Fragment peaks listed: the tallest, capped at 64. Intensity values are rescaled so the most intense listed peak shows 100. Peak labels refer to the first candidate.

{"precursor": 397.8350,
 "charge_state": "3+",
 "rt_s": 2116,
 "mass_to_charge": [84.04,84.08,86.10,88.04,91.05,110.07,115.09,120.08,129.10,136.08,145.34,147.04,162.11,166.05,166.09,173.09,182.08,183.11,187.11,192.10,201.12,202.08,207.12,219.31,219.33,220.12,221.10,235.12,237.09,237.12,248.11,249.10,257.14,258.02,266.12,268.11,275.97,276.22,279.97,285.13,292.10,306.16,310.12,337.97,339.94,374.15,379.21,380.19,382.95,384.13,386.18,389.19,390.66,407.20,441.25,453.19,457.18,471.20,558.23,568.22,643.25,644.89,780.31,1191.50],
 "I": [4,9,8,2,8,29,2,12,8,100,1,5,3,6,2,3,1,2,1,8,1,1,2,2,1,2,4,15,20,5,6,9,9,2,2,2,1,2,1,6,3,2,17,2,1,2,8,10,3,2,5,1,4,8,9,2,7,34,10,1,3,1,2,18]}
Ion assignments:
- 88.04: imm D
- 110.07: imm H
- 120.08: imm F
- 136.08: imm Y
- 166.05: y1+
- 173.09: y2-CH4SO+
- 207.12: PH-CO internal
- 235.12: PH internal
- 237.09: y2+
- 237.12: a2+
- 257.14: FH-CO internal
- 266.12: b4-H2O++
- 285.13: FH internal
- 306.16: PHA internal
- 310.12: HGD internal
- 374.15: y3+
- 386.18: TFH internal
- 390.66: y7++
- 407.20: y4-CH4SO+
- 453.19: y4-H2O+
- 457.18: FHGD internal
- 471.20: y4+
- 568.22: y5-H2O+
- 643.25: y6+
- 780.31: y7+
Best candidate: YTFHGDPHAM[Oxidation]
Probability correct: 99%
Formula: C53H70N14O16S; Calculated monoisotopic mass: 1190.4815 Da; Backbone bonds with an ion: 6 of 9; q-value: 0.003; Protein match: DnaJ homolog subfamily B member 1 (DNAJB1, P25685); Location: 92-101; Protein's organism: Homo sapiens; Measured neutral mass: 1190.483 Da; Residues the ladder does not order: Y1-F3, G5-D6

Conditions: The analysed material came from Homo sapiens. The sample: extract: MHC class I immunoprecipitated peptides. A protease was not used on the sample before the peptides were measured. MS/MS acquired on orbitrap.